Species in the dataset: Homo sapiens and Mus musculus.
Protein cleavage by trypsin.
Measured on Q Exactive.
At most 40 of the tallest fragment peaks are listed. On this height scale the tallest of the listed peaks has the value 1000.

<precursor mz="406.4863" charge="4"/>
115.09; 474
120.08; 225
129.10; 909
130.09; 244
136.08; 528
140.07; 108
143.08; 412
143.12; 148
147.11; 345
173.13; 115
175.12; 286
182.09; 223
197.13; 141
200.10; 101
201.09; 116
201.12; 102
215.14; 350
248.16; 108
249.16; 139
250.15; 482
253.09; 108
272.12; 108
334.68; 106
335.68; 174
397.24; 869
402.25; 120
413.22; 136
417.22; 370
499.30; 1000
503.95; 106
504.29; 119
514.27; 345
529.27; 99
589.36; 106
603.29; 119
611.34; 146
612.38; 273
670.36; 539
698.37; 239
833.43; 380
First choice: IKDHIQNGKLDLTK
Certainty: possible, 45%
Could also be: IKDHLQNGKLDLTK (possible, 45%)
Precursor neutral mass: 1621.916 Da
Peaks accounted for (first sequence): y1 +K at 147.11, y2 +T at 248.16, y5 +LDL at 589.36, y13(3+) at 503.95, y1-H2O at 129.10, y1-NH3 at 130.09, y13(3+)+i at 504.29
Likely also present: AAEIYGVTHTR [z=3] - b2 at 143.08, y1 at 175.12, b3 at 272.12, y3 at 413.22, y4 at 514.27, y6 at 670.36, y7 at 833.43